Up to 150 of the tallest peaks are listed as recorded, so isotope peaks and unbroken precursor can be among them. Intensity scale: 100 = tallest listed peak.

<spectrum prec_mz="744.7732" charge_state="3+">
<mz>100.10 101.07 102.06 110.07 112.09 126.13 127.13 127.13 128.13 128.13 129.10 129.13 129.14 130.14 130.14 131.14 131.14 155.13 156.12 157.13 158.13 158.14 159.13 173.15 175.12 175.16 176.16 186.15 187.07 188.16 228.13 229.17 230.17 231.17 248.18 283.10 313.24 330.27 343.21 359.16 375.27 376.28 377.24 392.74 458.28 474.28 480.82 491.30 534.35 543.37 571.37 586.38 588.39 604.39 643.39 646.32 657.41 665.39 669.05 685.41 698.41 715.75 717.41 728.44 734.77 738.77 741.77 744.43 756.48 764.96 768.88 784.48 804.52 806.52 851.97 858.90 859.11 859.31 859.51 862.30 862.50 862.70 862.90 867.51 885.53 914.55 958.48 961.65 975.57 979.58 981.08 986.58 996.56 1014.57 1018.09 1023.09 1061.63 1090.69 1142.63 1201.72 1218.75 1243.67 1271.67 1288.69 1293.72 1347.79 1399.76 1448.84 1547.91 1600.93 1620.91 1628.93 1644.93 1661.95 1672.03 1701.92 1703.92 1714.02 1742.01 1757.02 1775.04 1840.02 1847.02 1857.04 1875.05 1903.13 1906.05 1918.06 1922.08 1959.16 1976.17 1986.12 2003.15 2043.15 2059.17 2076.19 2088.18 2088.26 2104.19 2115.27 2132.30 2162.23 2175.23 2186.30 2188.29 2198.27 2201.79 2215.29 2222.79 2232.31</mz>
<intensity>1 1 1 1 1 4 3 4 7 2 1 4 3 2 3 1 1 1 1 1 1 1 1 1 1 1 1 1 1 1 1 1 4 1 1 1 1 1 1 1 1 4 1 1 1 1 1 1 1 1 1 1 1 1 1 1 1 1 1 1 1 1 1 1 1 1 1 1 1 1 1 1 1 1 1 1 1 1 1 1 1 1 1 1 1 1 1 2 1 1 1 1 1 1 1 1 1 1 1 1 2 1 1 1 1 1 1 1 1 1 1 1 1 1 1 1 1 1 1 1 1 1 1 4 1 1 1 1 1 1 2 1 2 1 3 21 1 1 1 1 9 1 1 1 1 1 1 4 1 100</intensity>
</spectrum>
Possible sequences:
1. [TMT6plex]-K[Succinyl]LNVTEQEK[TMT6plex]IDK[TMT6plex]: 40%
Neutral mass: 2231.298 Da
Explained peaks: 101.07 imm. Q, 102.06 imm. E, 126.13 tag reporter, 127.13 tag reporter, 127.13 tag reporter, 128.13 tag reporter, 128.13 tag reporter, 129.13 tag reporter, 129.14 tag reporter, 130.14 tag reporter, 130.14 tag reporter, 131.14 tag reporter, 131.14 tag reporter, 230.17 tag ion, 231.17 tag ion isotope, 343.21 b3++, 376.28 y1, 392.74 b4++, 458.28 b1, 474.28 y2-NH3, 491.30 y2, 543.37 a2, 571.37 b2, 586.38 y3-H2O, 604.39 y3, 657.41 a3, 665.39 y7-H2O++, 685.41 b3, 738.77 parent-H2O+++, 756.48 a4, 784.48 b4, 862.50 b10-H2O++, 867.51 b5-H2O, 885.53 b5, 961.65 y4, 986.58 a6, 996.56 b6-H2O, 1014.57 b6, 1090.69 y5, 1142.63 b7, 1201.72 y6-NH3, 1218.75 y6, 1243.67 a8, 1271.67 b8, 1347.79 y7, 1448.84 y8, 1547.91 y9, 1600.93 a9, 1628.93 b9, 1644.93 y10-NH3, 1661.95 y10, 1714.02 a10, 1742.01 b10, 1757.02 y11-H2O, 1775.04 y11, 1840.02 b11-NH3, 1857.04 b11, 2232.31 parent

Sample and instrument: The sample derives from Homo sapiens. Sample details: strain: iPSC line with NKX2-1 GFP and SFTPC tdTomato reporters; material: iPSC-derived alveolar epithelial type 2 cells; genotype: doxycycline-inducible KRAS G12D in AAVS1; extract: whole proteome; tmt mix: doxycycline vs vehicle. Peptides were generated by digestion with trypsin. Run on Q Exactive HF-X. Fragments with a clear isotope pattern were recalculated as singly charged ions.